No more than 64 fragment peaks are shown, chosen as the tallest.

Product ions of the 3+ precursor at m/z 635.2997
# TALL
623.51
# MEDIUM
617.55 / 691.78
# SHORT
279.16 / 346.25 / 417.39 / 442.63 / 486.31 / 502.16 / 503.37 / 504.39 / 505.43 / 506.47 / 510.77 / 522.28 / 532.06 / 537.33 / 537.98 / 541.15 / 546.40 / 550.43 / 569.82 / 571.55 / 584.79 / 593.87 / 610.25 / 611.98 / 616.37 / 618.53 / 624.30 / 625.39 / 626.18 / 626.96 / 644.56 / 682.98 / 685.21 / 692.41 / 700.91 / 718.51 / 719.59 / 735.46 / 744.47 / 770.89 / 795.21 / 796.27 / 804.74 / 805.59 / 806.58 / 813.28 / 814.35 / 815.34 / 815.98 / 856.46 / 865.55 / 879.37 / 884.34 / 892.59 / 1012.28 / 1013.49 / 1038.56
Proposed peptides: {"MFQDYQAQSSTLSAAQK": "99%"}
PTMs: none; Calculated monoisotopic mass: 1902.8782 Da; Bond coverage: 9 of 16; Neutral mass: 1902.877 Da
Fragment matches:
417.39,y4
504.39,y5
505.43,y5 13C
546.40,y11^2+
550.43,b9^2+
584.79,b10-18^2+
617.55,y6
618.53,y6 13C
685.21,b5
691.78,y13^2+ or b12-18^2+
700.91,b12^2+
718.51,y7
719.59,y7 13C
735.46,b13-18^2+
744.47,b13^2+
770.89,b14-18^2+
813.28,b6
814.35,b6 13C
884.34,b7
892.59,y9

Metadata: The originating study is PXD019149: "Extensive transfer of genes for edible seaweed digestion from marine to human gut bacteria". Sample species: Bacteroides thetaiotaomicron. Sample conditions: strain: 3731. The proteins had been digested by trypsin. Peptides were fragmented with CID and the spectra were recorded on LTQ Orbitrap Classic. Expect fragment mass errors of up to 0.5 m/z.